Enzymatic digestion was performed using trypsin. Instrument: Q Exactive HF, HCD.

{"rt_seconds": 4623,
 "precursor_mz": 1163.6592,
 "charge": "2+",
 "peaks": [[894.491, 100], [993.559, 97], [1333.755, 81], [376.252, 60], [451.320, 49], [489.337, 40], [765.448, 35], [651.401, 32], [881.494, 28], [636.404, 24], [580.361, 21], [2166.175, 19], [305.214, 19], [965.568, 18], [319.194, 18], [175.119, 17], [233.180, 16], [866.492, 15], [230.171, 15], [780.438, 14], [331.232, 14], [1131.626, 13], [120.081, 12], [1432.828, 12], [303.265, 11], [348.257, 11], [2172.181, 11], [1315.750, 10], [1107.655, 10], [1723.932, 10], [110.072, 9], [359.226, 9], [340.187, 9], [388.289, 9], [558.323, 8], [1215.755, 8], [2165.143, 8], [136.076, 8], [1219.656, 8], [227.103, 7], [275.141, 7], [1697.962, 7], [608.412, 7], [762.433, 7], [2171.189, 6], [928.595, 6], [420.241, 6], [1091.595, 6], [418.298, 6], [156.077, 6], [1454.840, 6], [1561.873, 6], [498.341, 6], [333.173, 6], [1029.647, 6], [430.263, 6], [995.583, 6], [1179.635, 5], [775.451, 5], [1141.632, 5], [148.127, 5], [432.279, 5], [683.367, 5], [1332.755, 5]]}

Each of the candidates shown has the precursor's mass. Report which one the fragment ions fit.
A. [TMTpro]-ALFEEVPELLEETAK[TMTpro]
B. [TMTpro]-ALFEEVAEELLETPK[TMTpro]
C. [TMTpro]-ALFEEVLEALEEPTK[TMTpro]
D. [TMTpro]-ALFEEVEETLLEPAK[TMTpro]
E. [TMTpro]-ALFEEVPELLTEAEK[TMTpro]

Choice E, [TMTpro]-ALFEEVPELLTEAEK[TMTpro].

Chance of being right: 99%
Peak identities:
451.320,y1+
580.361,y2+
651.401,y3+
780.438,y4+
881.494,y5+
1107.655,y7+
1333.755,y9+
1432.828,y10+
1561.873,y11+
376.252,b1+
489.337,b2+
636.404,b3+
765.448,b4+
894.491,b5+
993.559,b6+
1219.656,b8+
762.433,y4-H2O+
1315.750,y9-H2O+
348.257,a1+
608.412,a3+
866.492,a5+
965.568,a6+
227.103,int PE
340.187,int PEL
120.081,Imm-F
305.214,tag ion